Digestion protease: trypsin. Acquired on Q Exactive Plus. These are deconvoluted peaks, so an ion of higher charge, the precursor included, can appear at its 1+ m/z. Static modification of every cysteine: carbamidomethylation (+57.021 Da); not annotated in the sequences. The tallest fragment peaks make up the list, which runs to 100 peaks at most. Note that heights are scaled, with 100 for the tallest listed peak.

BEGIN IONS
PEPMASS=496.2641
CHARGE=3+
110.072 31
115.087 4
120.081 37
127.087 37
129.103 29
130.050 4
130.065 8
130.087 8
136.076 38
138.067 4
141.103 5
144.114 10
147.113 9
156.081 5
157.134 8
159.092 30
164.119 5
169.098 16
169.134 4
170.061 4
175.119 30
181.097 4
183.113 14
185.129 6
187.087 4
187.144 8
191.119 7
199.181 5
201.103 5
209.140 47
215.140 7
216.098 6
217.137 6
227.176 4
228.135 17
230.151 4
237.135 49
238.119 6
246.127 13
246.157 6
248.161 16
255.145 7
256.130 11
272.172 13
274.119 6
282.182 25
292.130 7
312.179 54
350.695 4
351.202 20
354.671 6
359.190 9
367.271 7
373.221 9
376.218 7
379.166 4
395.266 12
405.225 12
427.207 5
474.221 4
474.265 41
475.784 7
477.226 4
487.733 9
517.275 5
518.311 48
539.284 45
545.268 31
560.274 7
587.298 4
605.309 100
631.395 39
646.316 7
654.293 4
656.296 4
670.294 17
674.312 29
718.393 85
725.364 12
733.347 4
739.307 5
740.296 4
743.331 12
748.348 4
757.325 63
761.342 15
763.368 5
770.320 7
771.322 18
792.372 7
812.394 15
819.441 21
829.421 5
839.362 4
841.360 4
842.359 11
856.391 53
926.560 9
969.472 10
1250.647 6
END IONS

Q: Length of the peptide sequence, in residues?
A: Peptide length = 13 residues.

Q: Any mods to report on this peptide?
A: The answer is no.

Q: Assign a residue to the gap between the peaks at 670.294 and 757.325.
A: For a gap of 87.031, the match is serine (S), with residue mass 87.032.

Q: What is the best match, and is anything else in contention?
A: HVPALIVSNEDHR
How sure: high, 99%

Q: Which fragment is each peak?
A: Imm-H (110.072); y1 (175.119); a2 (209.140); b2 (237.135); int PAL (282.182); y2 (312.179); y6^2+ (379.166); int PALI (395.266); b4 (405.225); y3 (427.207); b5 (518.311); b6 (631.395); y5 (670.294); y6-18 (739.307); y6-17 (740.296); y6 (757.325); y7-17 (839.362); y7 (856.391); y8 (969.472); y11 (1250.647)

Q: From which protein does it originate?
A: mannose-1-phosphate guanylyltransferase (HWQ14_12995, A0A7H8UFG3), residues 49 to 61.

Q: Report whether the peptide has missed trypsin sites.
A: None present.